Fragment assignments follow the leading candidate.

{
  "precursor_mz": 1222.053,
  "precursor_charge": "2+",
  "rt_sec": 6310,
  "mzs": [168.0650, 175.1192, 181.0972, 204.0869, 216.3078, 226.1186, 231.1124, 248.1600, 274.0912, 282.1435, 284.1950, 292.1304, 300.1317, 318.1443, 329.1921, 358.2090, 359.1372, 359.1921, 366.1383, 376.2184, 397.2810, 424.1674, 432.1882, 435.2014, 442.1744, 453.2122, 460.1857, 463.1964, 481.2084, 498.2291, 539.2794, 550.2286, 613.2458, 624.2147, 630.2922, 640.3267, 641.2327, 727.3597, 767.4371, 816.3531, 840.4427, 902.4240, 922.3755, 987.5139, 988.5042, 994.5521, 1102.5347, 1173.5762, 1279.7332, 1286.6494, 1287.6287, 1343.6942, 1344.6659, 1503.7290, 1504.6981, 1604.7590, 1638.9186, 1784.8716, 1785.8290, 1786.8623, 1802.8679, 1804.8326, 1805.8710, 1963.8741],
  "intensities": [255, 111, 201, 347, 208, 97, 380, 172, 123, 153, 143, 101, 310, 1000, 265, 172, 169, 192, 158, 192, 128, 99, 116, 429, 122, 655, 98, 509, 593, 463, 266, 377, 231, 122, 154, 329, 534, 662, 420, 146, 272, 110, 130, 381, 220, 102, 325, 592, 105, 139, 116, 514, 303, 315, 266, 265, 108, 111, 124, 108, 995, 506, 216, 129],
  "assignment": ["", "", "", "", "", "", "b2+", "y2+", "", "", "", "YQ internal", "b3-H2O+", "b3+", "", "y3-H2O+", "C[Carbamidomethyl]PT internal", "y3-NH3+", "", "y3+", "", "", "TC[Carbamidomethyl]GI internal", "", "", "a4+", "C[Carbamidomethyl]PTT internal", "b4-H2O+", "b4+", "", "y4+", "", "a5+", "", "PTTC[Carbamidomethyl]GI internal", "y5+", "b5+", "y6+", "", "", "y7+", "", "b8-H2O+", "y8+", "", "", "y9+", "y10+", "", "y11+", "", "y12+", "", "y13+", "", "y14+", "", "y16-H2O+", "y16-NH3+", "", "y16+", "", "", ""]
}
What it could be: {"[Delta:H(2)C(2)]-FGSYC[Carbamidomethyl]PTTC[Carbamidomethyl]GIADFLSTYQTK": 0.90}
Theoretical neutral mass: 2442.0872 Da; Intensity explained: 62%; Bond coverage: 17 of 20; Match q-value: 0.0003; Protein match: Fibrinogen gamma chain (FGG, P02679); Protein positions: 41-61; Precursor neutral mass: 2442.091 Da; Order taken from the database: F1-G2, P6-T7, T20-K21

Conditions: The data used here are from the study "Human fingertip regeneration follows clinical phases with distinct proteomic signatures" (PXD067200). Sample: Homo sapiens. Recorded for this sample: material: wound fluid; clinical group: fingertip amputation wound; treatment: silicone finger cap. Digestion: trypsin. Acquired on Q Exactive HF.